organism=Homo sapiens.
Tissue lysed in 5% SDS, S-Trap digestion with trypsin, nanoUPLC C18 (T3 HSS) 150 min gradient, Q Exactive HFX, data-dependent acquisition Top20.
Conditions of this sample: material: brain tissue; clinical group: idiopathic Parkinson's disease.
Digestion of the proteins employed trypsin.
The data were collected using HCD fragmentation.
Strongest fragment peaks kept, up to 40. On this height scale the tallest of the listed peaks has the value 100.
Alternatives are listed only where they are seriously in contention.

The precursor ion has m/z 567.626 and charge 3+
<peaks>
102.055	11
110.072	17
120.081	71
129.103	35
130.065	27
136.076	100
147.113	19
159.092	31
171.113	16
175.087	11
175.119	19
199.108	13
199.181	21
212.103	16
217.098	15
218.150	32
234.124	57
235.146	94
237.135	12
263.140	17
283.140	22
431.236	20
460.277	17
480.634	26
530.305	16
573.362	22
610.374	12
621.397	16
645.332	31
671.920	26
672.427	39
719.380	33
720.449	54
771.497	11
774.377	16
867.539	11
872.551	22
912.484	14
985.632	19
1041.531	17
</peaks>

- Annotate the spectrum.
  175.119,y1 +R
431.236,y3 +QQ
530.305,y4 +V
645.332,y5 +D
774.377,y6 +E
610.374,b5
199.181,a2
102.055,Imm-E
110.072,Imm-H
120.081,Imm-F
159.092,Imm-W

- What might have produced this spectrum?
  IIVHFMWEDVQQR, 0.99